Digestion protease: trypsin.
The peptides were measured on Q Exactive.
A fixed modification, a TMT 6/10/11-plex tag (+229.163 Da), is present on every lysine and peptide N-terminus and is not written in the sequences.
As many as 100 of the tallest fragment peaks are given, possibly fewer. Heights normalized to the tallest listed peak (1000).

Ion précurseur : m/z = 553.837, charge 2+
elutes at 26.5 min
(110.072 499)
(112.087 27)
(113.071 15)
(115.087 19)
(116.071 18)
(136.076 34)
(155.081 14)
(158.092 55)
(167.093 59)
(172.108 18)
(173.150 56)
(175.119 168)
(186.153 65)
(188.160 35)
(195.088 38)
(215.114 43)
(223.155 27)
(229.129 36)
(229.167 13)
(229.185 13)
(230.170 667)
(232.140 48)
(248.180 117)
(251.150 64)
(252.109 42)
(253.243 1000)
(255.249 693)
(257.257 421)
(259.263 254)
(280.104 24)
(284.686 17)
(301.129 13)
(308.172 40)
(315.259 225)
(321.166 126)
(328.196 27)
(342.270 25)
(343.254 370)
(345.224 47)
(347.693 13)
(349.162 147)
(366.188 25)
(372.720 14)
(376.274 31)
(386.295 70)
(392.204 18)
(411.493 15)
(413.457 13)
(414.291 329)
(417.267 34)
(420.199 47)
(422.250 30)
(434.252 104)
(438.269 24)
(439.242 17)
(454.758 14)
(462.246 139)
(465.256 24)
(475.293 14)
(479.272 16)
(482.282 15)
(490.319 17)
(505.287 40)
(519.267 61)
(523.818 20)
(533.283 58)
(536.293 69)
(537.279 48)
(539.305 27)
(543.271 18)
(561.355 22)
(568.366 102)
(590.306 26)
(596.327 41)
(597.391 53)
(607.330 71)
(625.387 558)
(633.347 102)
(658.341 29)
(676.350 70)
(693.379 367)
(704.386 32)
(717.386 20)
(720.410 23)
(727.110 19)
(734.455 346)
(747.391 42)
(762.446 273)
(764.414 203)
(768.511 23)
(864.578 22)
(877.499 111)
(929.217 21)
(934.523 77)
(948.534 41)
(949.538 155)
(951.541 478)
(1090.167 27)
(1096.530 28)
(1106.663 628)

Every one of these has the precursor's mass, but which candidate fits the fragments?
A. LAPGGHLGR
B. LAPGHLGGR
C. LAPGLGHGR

A, peptide LAPGGHLGR.

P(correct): 0.99
Fragment ions:
mz,ion
175.119,y1
232.140,y2
345.224,y3
482.282,y4
539.305,y5
596.327,y6
693.379,y7
764.414,y8
343.254,b1
414.291,b2
568.366,b4
625.387,b5
762.446,b6
438.269,b7(2+)
158.092,y1-NH3
215.114,y2-NH3
328.196,y3-NH3
465.256,y4-NH3
676.350,y7-NH3
747.391,y8-NH3
372.720,b6-H2O(2+)
315.259,a1
386.295,a2
597.391,a5
734.455,a6
1106.663,precursor
252.109,internal-GGH
308.172,internal-GHL
349.162,internal-PGGH
462.246,internal-PGGHL
519.267,internal-PGGHLG
110.072,imm. H
112.087,imm. R-NH3
230.170,intact tag